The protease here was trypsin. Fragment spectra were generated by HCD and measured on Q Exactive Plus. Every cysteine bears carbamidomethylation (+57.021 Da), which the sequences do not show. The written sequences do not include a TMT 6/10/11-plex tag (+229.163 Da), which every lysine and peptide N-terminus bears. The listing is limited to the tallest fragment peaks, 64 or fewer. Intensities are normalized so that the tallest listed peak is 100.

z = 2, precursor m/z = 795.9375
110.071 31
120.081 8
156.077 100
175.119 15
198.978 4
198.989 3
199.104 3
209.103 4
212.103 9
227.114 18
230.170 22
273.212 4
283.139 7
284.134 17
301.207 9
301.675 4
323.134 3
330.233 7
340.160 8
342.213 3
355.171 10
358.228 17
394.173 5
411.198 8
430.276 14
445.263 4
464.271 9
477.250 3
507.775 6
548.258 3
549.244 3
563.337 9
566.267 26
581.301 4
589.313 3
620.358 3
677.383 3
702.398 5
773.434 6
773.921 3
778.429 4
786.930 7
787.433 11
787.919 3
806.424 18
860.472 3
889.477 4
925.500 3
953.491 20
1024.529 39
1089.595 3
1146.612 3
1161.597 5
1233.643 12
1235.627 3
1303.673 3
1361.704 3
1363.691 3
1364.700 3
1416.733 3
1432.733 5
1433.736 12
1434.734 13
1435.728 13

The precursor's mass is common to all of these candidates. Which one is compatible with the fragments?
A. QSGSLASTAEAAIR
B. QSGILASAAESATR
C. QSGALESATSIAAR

Chosen: A (QSGSLASTAEAAIR).

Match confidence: 99%
Peaks accounted for: 175.119 y1 | 230.170 whole tag | 330.233 a1 | 342.213 y3-NH3 | 358.228 b1 | 430.276 y4 | 445.263 b2 | 589.313 b4 | 702.398 b5 | 773.434 b6 | 786.930 precursor-H2O^2 | 787.433 precursor-NH3^2 | 860.472 b7 | 889.477 y9 | 1089.595 y11 | 1146.612 y12 | 1161.597 b10 | 1233.643 y13 | 1303.673 b12